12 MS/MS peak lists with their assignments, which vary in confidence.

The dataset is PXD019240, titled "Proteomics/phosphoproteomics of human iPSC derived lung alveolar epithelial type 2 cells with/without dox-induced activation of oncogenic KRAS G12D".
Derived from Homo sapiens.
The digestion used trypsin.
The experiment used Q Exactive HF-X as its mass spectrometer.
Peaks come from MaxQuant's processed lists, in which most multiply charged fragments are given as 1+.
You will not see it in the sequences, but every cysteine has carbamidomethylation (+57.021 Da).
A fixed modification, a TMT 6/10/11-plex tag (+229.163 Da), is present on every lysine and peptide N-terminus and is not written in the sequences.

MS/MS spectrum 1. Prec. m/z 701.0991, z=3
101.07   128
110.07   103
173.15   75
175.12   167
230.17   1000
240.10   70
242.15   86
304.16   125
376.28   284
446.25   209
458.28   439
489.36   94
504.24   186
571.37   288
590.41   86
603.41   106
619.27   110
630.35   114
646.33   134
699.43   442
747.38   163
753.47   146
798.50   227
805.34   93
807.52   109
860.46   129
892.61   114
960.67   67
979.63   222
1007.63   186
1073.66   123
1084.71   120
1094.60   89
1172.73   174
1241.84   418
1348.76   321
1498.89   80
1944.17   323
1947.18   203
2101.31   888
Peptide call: TDAETLPALKINK - 98%
Chemical formula: C86[13C]12H168N19[15N]3O27
Calculated monoisotopic mass: 2100.2763 Da
Backbone bonds with an ion: 7 of 12
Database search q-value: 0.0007
Protein's organism: Homo sapiens
Annotated peaks: {"230.17": "tag ion", "376.28": "y1", "446.25": "b2", "603.41": "y3", "646.33": "b4", "747.38": "b5", "860.46": "b6", "960.67": "y4", "1241.84": "y7", "1498.89": "b10"}

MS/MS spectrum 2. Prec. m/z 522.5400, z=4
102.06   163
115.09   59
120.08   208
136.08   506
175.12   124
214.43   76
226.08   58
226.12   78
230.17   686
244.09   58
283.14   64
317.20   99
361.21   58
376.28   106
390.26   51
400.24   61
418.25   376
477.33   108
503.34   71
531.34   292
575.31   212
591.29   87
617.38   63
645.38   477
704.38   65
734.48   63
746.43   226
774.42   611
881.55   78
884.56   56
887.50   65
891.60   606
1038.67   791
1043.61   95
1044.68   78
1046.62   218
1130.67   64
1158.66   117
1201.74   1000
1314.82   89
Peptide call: MVDPEKPQLGMIDR - 90%
Chemical formula: C85[13C]8H157N21[15N]2O26S2
Calculated monoisotopic mass: 2086.1321 Da
Backbone bonds with an ion: 6 of 13
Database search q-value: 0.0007
Protein's organism: Homo sapiens
Annotated peaks: {"102.06": "imm. E", "175.12": "y1", "230.17": "tag ion", "361.21": "b1", "575.31": "b3", "591.29": "y5", "704.38": "y6", "1130.67": "a6", "1158.66": "b6"}

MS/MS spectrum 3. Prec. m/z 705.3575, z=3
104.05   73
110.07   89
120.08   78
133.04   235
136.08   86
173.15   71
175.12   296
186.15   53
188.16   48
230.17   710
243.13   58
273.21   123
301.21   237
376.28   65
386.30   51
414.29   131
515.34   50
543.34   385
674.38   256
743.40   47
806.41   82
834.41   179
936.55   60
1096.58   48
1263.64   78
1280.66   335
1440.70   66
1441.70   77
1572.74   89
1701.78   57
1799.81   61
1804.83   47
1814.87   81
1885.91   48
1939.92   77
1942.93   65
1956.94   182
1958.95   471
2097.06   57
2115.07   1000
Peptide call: ALEMCPSCFQKER - 99%
Chemical formula: C84[13C]8H150N22[15N]2O26S3
Calculated monoisotopic mass: 2113.0524 Da
Backbone bonds with an ion: 8 of 12
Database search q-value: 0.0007
Protein's organism: Homo sapiens
Annotated peaks: {"104.05": "imm. M", "120.08": "imm. F", "133.04": "imm. C(cam)", "175.12": "y1", "230.17": "tag ion", "243.13": "internal-LE", "273.21": "a1", "301.21": "b1", "386.30": "a2", "414.29": "b2", "515.34": "a3", "543.34": "b3", "674.38": "b4", "806.41": "a5", "834.41": "b5", "936.55": "y5", "1096.58": "y6", "1263.64": "y8-NH3", "1280.66": "y8", "1440.70": "y9", "1441.70": "y9 iso1"}

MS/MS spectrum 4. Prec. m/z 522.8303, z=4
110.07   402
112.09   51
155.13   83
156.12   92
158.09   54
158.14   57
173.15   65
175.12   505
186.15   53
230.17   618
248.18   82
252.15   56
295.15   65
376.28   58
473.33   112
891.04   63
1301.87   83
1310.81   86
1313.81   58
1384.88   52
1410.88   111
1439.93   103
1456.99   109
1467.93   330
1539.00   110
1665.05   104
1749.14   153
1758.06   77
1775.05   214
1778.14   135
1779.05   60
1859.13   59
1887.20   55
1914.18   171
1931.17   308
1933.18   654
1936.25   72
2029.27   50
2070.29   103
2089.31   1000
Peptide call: GLHSKKEVPIHR - 60%
Annotated peaks: {"110.07": "imm. H", "112.09": "imm. R-NH3", "158.09": "y1-NH3", "175.12": "y1", "230.17": "tag ion", "295.15": "y2-NH3", "1439.93": "a7", "1467.93": "b7", "1914.18": "b11"}

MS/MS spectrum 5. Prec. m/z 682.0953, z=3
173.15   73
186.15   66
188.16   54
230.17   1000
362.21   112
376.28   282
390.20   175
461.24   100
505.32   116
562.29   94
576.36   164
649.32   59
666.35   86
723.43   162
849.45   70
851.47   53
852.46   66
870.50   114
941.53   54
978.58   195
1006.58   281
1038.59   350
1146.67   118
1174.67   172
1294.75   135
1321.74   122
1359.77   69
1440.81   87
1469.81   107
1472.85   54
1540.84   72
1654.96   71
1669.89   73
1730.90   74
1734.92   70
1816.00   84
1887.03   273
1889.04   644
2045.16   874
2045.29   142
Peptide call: SVALGQDKVALQK - 60% or IEELQEALRKK - 10%
Annotated peaks, assuming the first: {"230.17": "tag ion", "376.28": "y1"}

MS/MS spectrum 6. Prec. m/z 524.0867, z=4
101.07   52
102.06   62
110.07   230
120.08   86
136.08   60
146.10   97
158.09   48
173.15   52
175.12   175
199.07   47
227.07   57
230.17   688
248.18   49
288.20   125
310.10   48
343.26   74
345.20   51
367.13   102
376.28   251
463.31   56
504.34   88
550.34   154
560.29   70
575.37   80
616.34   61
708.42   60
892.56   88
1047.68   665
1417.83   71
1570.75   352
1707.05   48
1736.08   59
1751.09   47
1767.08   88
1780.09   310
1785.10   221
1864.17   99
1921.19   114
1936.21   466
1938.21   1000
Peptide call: LEKFQQKQK - 90%
Chemical formula: C85[13C]16H169N19[15N]4O23
Calculated monoisotopic mass: 2092.3180 Da
Backbone bonds with an ion: 3 of 8
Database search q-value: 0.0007
Protein's organism: Homo sapiens
Annotated peaks: {"101.07": "imm. Q", "102.06": "imm. E", "120.08": "imm. F", "230.17": "tag ion", "343.26": "b1", "376.28": "y1", "504.34": "y2", "1751.09": "y8"}

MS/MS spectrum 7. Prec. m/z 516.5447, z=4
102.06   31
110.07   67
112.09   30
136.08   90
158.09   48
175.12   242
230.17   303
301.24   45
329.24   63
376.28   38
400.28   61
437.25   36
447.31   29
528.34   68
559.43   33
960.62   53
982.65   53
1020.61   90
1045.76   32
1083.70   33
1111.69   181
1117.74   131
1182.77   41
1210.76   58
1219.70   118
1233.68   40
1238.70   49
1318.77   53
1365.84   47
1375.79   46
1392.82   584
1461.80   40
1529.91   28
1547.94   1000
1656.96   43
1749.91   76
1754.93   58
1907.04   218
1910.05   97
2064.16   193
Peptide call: KYEKEYQTMR - 90%
Chemical formula: C84[13C]12H154N19[15N]3O25S
Calculated monoisotopic mass: 2062.1490 Da
Backbone bonds with an ion: 3 of 9
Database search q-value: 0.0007
Protein's organism: Homo sapiens
Annotated peaks: {"102.06": "imm. E", "112.09": "imm. R-NH3", "136.08": "imm. Y", "158.09": "y1-NH3", "175.12": "y1", "230.17": "tag ion", "559.43": "a1", "1365.84": "b5", "1656.96": "b7"}

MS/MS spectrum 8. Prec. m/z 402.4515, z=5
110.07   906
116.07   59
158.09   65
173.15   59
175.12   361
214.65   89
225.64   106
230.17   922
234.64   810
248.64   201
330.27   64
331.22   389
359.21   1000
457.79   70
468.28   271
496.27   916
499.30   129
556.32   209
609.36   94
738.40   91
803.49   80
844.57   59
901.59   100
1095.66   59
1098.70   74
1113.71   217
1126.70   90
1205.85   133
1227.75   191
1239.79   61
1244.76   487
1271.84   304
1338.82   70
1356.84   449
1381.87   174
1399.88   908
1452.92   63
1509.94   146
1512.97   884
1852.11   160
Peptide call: EHLEKKGPQVR - 99%
Chemical formula: C81[13C]12H157N22[15N]3O23
Calculated monoisotopic mass: 2007.2198 Da
Backbone bonds with an ion: 8 of 10
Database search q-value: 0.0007
Protein's organism: Homo sapiens
Annotated peaks: {"110.07": "imm. H", "158.09": "y1-NH3", "175.12": "y1", "230.17": "tag ion", "248.64": "b2 2+", "331.22": "a1", "359.21": "b1", "468.28": "a2", "496.27": "b2", "499.30": "y4", "556.32": "y5", "609.36": "b3", "738.40": "b4", "844.57": "internal-EKK", "901.59": "internal-EKKG", "1095.66": "b5", "1381.87": "y8-H2O", "1399.88": "y8", "1452.92": "b6", "1509.94": "b7", "1512.97": "y9"}

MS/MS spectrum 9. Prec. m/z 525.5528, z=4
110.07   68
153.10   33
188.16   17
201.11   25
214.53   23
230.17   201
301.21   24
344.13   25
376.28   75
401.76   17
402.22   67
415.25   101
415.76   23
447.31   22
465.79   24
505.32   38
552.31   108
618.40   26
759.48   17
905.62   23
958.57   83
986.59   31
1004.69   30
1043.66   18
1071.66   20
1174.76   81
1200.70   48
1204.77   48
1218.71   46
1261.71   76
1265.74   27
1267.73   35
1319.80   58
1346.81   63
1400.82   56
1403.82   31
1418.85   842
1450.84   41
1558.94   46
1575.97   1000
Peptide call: ANHPMDAEVTKAK - 99%
Chemical formula: C83[13C]12H158N21[15N]3O26S
Calculated monoisotopic mass: 2098.1813 Da
Backbone bonds with an ion: 10 of 12
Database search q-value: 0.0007
Protein's organism: Homo sapiens
Annotated peaks: {"110.07": "imm. H", "230.17": "tag ion", "301.21": "b1", "376.28": "y1", "415.25": "b2", "447.31": "y2", "552.31": "b3", "905.62": "y4", "1004.69": "y5", "1204.77": "y7", "1319.80": "y8", "1450.84": "y9"}

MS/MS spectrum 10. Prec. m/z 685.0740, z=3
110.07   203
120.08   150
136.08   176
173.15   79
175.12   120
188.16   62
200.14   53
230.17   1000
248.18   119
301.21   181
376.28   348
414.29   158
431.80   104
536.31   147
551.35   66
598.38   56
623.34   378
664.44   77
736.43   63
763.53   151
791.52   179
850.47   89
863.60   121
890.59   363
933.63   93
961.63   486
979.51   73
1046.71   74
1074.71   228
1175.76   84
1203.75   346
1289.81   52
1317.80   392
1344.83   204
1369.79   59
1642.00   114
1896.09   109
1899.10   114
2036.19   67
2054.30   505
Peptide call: GKFVALENISCK - 99%
Chemical formula: C84[13C]12H160N19[15N]3O24S
Calculated monoisotopic mass: 2052.2010 Da
Backbone bonds with an ion: 9 of 11
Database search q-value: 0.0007
Protein's organism: Homo sapiens
Annotated peaks: {"120.08": "imm. F", "230.17": "tag ion", "376.28": "y1", "536.31": "y2", "623.34": "y3", "736.43": "y4", "763.53": "a3", "791.52": "b3", "850.47": "y5", "890.59": "b4", "933.63": "a5", "961.63": "b5", "979.51": "y6", "1046.71": "a6", "1074.71": "b6", "1175.76": "a7", "1203.75": "b7", "1289.81": "a8", "1317.80": "b8"}

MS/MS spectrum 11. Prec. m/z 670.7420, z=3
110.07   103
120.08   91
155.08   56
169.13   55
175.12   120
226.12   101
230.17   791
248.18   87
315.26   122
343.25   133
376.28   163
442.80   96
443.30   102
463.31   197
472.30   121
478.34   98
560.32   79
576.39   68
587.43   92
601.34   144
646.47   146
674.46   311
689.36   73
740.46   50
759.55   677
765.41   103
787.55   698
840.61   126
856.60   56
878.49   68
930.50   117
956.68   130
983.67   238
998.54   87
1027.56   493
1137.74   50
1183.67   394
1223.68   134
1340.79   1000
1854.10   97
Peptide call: KSLPVPGALEQVASR - 99%
Chemical formula: C84[13C]8H158N22[15N]2O25
Calculated monoisotopic mass: 2009.2039 Da
Backbone bonds with an ion: 10 of 14
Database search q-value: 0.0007
Annotated peaks: {"155.08": "internal-PG", "175.12": "y1", "226.12": "internal-PGA", "230.17": "tag ion", "442.80": "b4 2+", "443.30": "b4 2+ iso1", "560.32": "y5", "587.43": "b1", "646.47": "a2", "674.46": "b2", "689.36": "y6", "759.55": "a3", "787.55": "b3", "930.50": "y9", "983.67": "b5", "1027.56": "y10", "1137.74": "b7", "1223.68": "y12"}

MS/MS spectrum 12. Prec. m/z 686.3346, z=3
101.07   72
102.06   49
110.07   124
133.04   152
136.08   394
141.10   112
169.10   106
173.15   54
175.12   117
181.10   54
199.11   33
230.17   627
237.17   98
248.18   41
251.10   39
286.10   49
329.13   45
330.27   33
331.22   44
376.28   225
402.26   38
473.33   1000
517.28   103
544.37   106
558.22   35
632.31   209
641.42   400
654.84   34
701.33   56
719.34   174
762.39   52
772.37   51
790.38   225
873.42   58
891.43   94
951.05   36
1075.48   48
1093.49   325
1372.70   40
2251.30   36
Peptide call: TADDSATSDYCPAPK - 99%
Chemical formula: C81[13C]8H139N19[15N]2O32S
Calculated monoisotopic mass: 2055.9825 Da
Backbone bonds with an ion: 12 of 14
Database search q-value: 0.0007
Protein's organism: Homo sapiens
Annotated peaks: {"133.04": "imm. C(cam)", "136.08": "imm. Y", "141.10": "internal-PA-CO", "169.10": "internal-PA", "230.17": "tag ion", "237.17": "y2 2+", "329.13": "internal-CPA", "331.22": "b1", "376.28": "y1", "402.26": "b2", "473.33": "y2", "517.28": "b3", "544.37": "y3", "632.31": "b4", "641.42": "y4", "701.33": "b5-H2O", "719.34": "b5", "762.39": "a6", "772.37": "b6-H2O", "790.38": "b6", "873.42": "b7-H2O", "891.43": "b7", "1075.48": "b9-H2O", "1093.49": "b9"}